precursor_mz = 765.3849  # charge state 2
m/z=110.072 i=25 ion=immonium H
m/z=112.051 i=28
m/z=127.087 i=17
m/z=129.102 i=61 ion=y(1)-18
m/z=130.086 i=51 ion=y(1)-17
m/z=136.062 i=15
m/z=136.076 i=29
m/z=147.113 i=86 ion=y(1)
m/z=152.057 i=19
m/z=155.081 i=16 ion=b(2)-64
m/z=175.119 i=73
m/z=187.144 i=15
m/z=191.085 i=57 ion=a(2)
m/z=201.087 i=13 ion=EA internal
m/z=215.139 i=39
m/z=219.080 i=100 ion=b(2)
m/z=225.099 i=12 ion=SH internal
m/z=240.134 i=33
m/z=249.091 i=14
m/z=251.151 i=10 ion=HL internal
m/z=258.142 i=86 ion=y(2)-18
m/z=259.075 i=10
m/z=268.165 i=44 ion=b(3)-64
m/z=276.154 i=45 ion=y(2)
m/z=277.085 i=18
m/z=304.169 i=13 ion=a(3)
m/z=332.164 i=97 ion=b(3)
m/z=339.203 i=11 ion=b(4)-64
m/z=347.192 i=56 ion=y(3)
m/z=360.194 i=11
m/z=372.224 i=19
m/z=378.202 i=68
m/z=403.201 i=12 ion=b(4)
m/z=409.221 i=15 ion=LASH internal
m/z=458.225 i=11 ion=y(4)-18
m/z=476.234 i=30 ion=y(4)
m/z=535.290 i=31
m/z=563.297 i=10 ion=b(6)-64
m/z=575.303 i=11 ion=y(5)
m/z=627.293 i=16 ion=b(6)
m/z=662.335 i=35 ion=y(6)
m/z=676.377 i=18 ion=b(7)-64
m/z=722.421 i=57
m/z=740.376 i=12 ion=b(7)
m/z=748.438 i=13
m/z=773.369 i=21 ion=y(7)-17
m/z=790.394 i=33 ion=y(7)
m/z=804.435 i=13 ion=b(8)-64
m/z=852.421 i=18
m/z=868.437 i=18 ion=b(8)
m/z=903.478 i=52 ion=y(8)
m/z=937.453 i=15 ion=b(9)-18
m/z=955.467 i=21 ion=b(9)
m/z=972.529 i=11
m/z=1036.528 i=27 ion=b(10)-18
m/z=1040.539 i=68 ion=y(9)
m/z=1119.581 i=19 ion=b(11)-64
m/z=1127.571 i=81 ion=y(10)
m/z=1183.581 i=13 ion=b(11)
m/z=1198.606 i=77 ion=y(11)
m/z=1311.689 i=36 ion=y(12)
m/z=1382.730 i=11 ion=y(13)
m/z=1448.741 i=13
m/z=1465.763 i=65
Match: M[Oxidation]ALASHLQSVEAEK (very high, 99%)
Elemental formula: C64H108N18O23S; Calculated mass: 1528.7555 Da; Mass error: -0.2 ppm; Bond coverage: 13 of 13; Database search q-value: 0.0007; Cleavage: one end was not made by the enzyme

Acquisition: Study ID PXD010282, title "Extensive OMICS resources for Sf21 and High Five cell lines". Organisms in this study: Spodoptera frugiperda and Trichoplusia ni. Proteolytic enzyme: trypsin. Multiply charged fragments may be listed at their singly charged m/z, since the data were charge-deconvoluted.